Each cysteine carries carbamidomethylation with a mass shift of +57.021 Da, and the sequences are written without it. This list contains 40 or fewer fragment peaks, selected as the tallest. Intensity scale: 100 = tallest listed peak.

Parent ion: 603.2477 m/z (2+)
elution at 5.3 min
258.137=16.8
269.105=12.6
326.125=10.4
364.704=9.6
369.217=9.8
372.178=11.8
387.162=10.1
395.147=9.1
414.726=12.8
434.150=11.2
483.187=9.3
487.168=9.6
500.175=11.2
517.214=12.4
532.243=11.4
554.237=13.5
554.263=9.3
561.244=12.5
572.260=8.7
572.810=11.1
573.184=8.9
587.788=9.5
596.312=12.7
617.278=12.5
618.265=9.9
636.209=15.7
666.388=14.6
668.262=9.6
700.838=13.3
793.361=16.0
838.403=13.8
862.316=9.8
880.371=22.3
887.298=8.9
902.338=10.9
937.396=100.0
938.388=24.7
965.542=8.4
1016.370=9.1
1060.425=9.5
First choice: HMGSCAENTAK - 99%
Formula: C46H76N16O18S2
Matched intensity: 33%
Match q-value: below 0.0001
Residues whose order the peaks leave open: H1-M2, A6-N8, T9-K11
Ions assigned:
* 269.105 = b2
* 326.125 = b3
* 395.147 = b4-H2O
* 573.184 = b5
* 793.361 = y7
* 880.371 = y8
* 887.298 = b8
* 937.396 = y9

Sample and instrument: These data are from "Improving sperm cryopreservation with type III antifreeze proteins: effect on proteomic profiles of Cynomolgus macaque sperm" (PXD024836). Experimental condition: organism: Macaca fascicularis; material: sperm. Peptides were produced with trypsin as the protease. Instrument used: timsTOF Pro.